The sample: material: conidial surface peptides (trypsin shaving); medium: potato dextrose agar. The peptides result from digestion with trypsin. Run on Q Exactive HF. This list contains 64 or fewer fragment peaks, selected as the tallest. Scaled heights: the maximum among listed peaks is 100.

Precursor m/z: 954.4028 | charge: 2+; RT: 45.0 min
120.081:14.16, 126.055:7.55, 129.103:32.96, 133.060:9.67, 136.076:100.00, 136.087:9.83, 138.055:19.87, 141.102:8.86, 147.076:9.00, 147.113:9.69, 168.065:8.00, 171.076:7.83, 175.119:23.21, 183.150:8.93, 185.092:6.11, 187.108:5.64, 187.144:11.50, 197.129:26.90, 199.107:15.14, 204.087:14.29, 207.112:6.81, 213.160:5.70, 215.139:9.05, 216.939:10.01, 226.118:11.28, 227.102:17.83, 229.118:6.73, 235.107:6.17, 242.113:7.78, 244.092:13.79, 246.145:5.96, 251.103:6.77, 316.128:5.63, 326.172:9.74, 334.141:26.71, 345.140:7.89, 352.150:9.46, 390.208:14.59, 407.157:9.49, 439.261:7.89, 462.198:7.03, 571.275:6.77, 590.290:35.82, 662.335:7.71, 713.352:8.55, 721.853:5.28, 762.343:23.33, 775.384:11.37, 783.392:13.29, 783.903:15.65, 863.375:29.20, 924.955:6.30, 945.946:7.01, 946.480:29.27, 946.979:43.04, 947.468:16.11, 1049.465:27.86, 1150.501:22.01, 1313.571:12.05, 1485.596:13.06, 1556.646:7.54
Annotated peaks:
imm. Y 136.076
b2-H2O 171.076
y1 175.119
int(YA-CO) 207.112
int(YA) 235.107
int(AGD) 244.092
int(SY) 251.103
b3-H2O 334.141
int(TGDA) 345.140
b3 352.150
y4 390.208
int(YAGD) 407.157
b5-H2O 462.198
y6 590.290
y8 762.343
y9 863.375
y10 1049.465
y11 1150.501
y12 1313.571
y14 1485.596
y15 1556.646
Peptide candidates: {"TSYAGDYTWTGDAESGAR": "99%"}
Modified residues: none
Monoisotopic mass: 1906.7969 Da
Precursor mass error: -3.1 ppm
Intensity explained: 46%
Cleavages seen: 10 of 17
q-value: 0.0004